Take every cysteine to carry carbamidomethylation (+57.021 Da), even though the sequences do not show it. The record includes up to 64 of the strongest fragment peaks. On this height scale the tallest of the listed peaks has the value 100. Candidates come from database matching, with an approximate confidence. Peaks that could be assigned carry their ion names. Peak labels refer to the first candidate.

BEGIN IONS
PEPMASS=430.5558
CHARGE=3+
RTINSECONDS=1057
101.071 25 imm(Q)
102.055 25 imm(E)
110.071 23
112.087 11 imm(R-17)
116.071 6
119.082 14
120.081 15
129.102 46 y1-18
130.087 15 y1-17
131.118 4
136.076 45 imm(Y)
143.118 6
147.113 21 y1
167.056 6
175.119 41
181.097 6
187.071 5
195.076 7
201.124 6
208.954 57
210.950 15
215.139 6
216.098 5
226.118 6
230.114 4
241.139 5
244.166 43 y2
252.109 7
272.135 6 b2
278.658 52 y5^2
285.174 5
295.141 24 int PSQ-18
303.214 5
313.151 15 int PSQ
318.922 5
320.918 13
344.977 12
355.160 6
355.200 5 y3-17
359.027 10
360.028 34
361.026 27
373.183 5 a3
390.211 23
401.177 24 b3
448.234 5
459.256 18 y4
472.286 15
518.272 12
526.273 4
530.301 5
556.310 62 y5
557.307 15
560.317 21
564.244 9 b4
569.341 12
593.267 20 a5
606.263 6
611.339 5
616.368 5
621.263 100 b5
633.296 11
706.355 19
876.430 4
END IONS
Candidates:
- RDEYGLPSQPK | confident, 99%
Modified residues: none
Molecular formula: C56H88N16O19
Precursor mass error: +3.4 ppm
Cleavages seen: 8 of 10
Taxon: Homo sapiens

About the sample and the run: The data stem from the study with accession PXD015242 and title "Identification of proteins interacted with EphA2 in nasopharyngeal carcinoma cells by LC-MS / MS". Sample organism: Homo sapiens. Experimental condition: strain: 5-8F nasopharyngeal carcinoma cell line; material: cell lysate; health: nasopharyngeal carcinoma; extract: anti-EphA2 co-immunoprecipitate, SDS-PAGE in-gel tryptic digest. Protein cleavage by trypsin. The mass spectrometer used was Q Exactive, with HCD as the fragmentation method.